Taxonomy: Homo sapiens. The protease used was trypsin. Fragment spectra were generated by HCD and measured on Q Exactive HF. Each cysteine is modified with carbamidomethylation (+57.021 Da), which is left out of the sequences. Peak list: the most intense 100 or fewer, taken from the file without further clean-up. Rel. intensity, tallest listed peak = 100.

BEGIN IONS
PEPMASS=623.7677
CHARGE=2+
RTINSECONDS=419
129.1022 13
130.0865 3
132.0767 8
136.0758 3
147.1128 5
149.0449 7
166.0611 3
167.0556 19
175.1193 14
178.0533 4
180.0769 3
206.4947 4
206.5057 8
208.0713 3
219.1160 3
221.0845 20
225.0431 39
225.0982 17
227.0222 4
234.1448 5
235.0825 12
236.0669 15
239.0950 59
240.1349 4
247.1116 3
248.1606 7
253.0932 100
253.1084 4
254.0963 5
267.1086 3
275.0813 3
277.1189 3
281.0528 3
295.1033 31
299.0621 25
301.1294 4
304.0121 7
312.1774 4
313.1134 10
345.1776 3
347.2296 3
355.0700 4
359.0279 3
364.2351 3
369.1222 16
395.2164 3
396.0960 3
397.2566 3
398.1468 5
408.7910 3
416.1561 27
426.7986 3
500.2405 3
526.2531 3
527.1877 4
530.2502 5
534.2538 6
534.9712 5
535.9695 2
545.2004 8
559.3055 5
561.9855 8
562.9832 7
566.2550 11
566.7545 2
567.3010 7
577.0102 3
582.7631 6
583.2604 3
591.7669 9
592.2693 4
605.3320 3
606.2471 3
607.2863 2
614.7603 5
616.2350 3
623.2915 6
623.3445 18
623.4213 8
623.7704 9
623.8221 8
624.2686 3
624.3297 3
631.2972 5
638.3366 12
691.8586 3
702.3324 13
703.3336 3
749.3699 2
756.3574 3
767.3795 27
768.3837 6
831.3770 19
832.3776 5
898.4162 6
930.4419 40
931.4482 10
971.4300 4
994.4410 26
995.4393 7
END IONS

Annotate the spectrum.
* 175.12 = y(1)
* 312.18 = y(2)
* 530.25 = y(4)
* 631.30 = y(5)
* 702.33 = y(6)
* 831.38 = y(7)
* 994.44 = y(8)
* 566.26 = y(9)^2+
* 253.09 = b(2)
* 416.16 = b(3)
* 545.20 = b(4)
* 616.24 = b(5)
* 395.22 = y(3)-CH4SO
* 567.30 = y(5)-CH4SO
* 638.34 = y(6)-CH4SO
* 767.38 = y(7)-CH4SO
* 930.44 = y(8)-CH4SO
* 534.25 = y(9)-CH4SO^2+
* 235.08 = b(2)-H2O
* 398.15 = b(3)-H2O
* 527.19 = b(4)-H2O
* 225.10 = a(2)
* 591.77 = prec-CH4SO^2+
* 614.76 = prec-H2O^2+
* 623.77 = prec^2+
* 136.08 = immonium Y
* 254.10 = b(2) iso1
* 566.75 = y(9)^2+ iso1
* 592.27 = prec-CH4SO^2+ iso1
* 624.27 = prec^2+ iso1
* 703.33 = y(6) iso1
* 768.38 = y(7)-CH4SO iso1
* 832.38 = y(7) iso1
* 931.45 = y(8)-CH4SO iso1
* 995.44 = y(8) iso1

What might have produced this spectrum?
{"DHYEATAM(ox)HR": "99%"}

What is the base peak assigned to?
The ion at m/z 253.0932 is b(2), corresponding to the first 2 residues (DH), charge 1+.

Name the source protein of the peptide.
26S proteasome non-ATPase regulatory subunit 10 (PSMD10, O75832), residues 136 to 145.